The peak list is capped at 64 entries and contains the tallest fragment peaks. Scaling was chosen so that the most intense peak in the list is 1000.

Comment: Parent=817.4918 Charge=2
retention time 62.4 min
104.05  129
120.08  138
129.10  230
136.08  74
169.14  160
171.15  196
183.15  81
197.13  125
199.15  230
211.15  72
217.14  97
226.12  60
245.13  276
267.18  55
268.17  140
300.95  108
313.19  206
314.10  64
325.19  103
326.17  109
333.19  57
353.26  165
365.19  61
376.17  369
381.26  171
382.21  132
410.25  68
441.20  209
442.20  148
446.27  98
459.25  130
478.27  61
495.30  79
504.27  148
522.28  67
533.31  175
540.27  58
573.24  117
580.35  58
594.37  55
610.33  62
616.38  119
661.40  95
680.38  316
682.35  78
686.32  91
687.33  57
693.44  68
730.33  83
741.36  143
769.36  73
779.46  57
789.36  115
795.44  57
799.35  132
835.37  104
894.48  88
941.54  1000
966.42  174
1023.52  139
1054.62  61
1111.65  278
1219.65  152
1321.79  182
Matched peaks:
y6: 616.38
y9: 941.54
y10: 1054.62
y11: 1111.65
y13: 1321.79
y13 2+: 661.40
b2: 199.15
b3: 313.19
b4: 410.25
b6: 580.35
b7: 693.44
y1-H2O: 129.10
a2: 171.15
int PLG: 268.17
int NPL: 325.19
int PID: 326.17
int PLGI: 381.26
int NPLG: 382.21
Proposed peptide: VVNPLGIPIDGLGEIK
Estimated confidence: 90%
Mods: none
Monoisotopic mass: 1632.9451 Da
Precursor mass error: +14.7 ppm
Cleavages seen: 7 of 15
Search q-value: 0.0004
Protein's organism: Brochothrix thermosphacta
Neutral mass: 1632.969 Da
Residues the ladder does not order: P8-D10, G11-K16

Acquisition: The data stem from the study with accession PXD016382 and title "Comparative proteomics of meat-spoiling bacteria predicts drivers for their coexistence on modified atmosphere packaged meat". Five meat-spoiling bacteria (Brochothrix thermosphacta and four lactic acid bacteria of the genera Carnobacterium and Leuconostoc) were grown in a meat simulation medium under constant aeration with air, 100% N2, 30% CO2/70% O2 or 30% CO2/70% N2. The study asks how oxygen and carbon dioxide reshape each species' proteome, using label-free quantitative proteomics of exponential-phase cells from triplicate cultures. The digesting enzyme was trypsin. The mass spectrometer used was Q Exactive HF-X, with HCD as the fragmentation method.